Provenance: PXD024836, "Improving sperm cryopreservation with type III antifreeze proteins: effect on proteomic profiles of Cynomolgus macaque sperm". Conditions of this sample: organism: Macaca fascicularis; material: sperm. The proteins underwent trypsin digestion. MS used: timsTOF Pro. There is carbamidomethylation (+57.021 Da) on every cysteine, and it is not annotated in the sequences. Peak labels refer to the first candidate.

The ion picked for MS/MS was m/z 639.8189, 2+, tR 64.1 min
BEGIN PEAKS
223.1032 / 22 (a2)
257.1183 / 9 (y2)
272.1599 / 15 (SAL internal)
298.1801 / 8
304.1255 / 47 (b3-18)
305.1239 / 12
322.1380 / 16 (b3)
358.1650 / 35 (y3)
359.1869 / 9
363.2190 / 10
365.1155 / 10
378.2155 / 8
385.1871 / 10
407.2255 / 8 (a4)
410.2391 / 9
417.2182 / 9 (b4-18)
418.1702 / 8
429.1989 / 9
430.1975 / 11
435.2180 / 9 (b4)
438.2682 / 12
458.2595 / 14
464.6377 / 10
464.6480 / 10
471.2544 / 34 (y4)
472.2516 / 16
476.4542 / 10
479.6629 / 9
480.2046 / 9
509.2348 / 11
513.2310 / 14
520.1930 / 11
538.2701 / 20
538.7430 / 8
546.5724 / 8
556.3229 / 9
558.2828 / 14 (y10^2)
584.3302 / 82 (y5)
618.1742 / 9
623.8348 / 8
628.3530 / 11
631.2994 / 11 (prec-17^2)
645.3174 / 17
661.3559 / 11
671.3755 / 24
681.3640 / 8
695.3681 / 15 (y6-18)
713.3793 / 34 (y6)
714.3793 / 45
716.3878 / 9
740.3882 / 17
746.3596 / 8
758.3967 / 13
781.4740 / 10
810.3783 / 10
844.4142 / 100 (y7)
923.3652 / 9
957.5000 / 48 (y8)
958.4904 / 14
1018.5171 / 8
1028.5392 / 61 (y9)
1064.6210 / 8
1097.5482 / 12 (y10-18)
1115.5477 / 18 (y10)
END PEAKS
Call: YSALMELLTTH [firm, 99%]
PTMs: none
Molecular formula: C57H91N13O18S
Monoisotopic mass: 1277.6326 Da
Share of listed intensity explained: 54%
Bonds covered: 9 of 10
Cleavage: one end was not made by the enzyme
Residues whose order the peaks leave open: T10-H11